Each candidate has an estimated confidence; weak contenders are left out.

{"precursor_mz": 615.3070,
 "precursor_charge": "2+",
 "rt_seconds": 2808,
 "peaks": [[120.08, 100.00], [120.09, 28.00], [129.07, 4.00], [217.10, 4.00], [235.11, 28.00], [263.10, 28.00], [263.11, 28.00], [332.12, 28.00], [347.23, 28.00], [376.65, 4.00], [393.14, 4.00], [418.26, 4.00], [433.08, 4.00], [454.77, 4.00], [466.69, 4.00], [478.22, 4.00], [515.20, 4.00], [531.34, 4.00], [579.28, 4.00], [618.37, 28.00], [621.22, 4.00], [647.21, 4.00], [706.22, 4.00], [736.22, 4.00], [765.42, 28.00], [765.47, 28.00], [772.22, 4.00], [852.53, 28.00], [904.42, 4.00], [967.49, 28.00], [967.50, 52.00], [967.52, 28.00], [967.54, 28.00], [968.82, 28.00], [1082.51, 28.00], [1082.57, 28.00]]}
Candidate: FDDSFSLASLK
Conf.: secure, 99%
Other candidates: none
Formula: C56H84N12O19 | Theoretical neutral mass: 1228.5976 Da | Explained intensity: 45% | Backbone bonds with an ion: 7 of 10 | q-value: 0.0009 | Stretches of unproven order: D3-S4, S9-K11
Annotated peaks:
m/z 120.08: imm. F
m/z 235.11: a2
m/z 263.10: b2
m/z 347.23: y3
m/z 418.26: y4
m/z 531.34: y5
m/z 618.37: y6
m/z 765.47: y7
m/z 967.52: y9
m/z 1082.51: y10

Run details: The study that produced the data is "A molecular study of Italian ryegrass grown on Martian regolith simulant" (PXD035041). Organism: Lolium multiflorum. Experimental condition: material: root. The digesting enzyme was trypsin. MS used: TripleTOF 6600.